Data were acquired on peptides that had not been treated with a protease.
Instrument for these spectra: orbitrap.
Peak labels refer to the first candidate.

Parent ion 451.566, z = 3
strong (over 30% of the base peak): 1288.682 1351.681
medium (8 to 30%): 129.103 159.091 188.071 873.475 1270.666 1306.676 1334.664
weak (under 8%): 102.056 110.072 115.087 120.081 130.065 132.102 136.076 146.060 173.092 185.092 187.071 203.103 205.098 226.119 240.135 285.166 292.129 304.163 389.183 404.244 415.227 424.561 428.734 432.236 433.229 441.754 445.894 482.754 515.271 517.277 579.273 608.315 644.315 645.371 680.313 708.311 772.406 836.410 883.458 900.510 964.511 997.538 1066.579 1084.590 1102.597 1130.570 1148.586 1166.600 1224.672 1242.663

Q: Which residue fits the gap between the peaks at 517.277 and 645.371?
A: Difference 128.094, in line with lysine (K) (residue mass 128.095).

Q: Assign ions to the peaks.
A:
m/z 159.091: Imm-W
m/z 432.236: b3
m/z 205.098: y1
m/z 120.081: Imm-F
m/z 1084.590: b9-CH4SO
m/z 285.166: b2
m/z 1148.586: b9
m/z 404.244: a3
m/z 1130.570: b9-H2O
m/z 644.315: b5-CH4SO
m/z 102.056: Imm-E
m/z 389.183: y3
m/z 482.754: b7^2+
m/z 772.406: b6-CH4SO
m/z 517.277: y4
m/z 836.410: b6
m/z 708.311: b5
m/z 900.510: b7-CH4SO
m/z 292.129: y2
m/z 515.271: b4-CH4SO
m/z 964.511: b7
m/z 645.371: y5
m/z 579.273: b4
m/z 445.894: precursor-NH3^3+

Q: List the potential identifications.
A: RQFM(+15.99)EKKPSW, 99%